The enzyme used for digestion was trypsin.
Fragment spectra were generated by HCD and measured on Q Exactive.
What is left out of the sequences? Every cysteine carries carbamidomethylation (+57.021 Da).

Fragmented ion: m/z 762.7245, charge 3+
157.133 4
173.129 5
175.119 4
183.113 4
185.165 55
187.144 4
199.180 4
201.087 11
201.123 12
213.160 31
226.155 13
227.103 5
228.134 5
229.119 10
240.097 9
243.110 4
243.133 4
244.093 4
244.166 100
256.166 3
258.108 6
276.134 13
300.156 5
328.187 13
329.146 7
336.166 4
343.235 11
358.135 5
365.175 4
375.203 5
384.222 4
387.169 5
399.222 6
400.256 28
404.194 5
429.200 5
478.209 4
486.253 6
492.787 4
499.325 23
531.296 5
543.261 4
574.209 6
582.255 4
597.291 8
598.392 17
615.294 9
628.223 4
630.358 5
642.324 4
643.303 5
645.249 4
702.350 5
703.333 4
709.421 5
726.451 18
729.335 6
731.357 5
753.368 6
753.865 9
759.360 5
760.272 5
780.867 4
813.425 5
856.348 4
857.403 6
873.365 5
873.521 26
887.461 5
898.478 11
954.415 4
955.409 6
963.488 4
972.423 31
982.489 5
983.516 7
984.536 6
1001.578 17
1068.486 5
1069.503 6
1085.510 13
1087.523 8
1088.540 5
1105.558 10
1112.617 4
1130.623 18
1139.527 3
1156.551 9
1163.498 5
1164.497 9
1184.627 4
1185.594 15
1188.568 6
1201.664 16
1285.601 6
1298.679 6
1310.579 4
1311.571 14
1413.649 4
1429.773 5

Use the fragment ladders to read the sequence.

The precursor m/z of 762.7245 at charge 3+ translates to a neutral mass of 2285.152 Da.

y ions in order from the C-terminus, measured from water plus a proton (19.018):
y2 244.166: +225.148 = a gap, perhaps K + P
y3 343.235: +99.069 = V
y4 400.256: +57.021 = G
y5 499.325: +99.069 = V
y6 598.392: +99.067 = V
y7 726.451: +128.059 = Q
y8 873.521: +147.070 = F
y9 1001.578: +128.057 = Q
y10 1130.623: +129.045 = E
y11 1201.664: +71.041 = A
y13 1429.773: +228.109 = a gap, perhaps D + L/I, or E + V, or M + P
Beyond the last y ion, up to the whole peptide (MH+): 856.39 = a stretch of undetermined residues

b series, N-terminal end first, starting from the mass of a proton (1.007):
b2 213.160: +212.153 = a gap, perhaps L/I + V
b3 328.187: +115.027 = D
b4 399.222: +71.035 = A
b5 486.253: +87.031 = S
b6 615.294: +129.041 = E
b7 729.335: +114.041 = N
b8 857.403: +128.068 = Q
b9 972.423: +115.020 = D
b10 1085.510: +113.087 = L/I
b11 1156.551: +71.041 = A
b12 1285.601: +129.050 = E
b13 1413.649: +128.048 = Q

Putting the steps together: {212.153}DASENQDLAEQFQVVGV{225.148}. This is not a full sequence. Read L as L or I.

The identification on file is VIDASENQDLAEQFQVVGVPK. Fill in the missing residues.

VI weighs 212.152, for the gap of 212.153.
PK weighs 225.148, for the gap of 225.148.
Whole peptide: calculated 2285.154 Da, measured 2285.152.

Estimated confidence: 99%
Peak annotations:
ion	m/z
a2	185.165
AE internal	201.087
ID-CO internal	201.123
b2	213.160
y2-H2O	226.155
QV internal	228.134
ID internal	229.119
EQ-H2O internal	240.097
NQ internal	243.110
EN internal	244.093
y2	244.166
VVG internal	256.166
EQ internal	258.108
QF internal	276.134
IDA internal	300.156
b3	328.187
AEQ internal	329.146
y3	343.235
NQD internal	358.135
FQV internal	375.203
QVVG internal	384.222
b4	399.222
y4	400.256
QFQ internal	404.194
DLAE internal	429.200
b5	486.253
y5	499.325
b6-H2O	597.291
y6	598.392
b6	615.294
y7-NH3	709.421
y7	726.451
b7	729.335
b8	857.403
y8	873.521
b9-H2O	954.415
b9-NH3	955.409
b9	972.423
y9	1001.578
b10-NH3	1068.486
b10	1085.510
y10-H2O	1112.617
y10	1130.623
b11-NH3	1139.527
b11	1156.551
y11-NH3	1184.627
y11	1201.664
b12	1285.601
b13	1413.649
y13	1429.773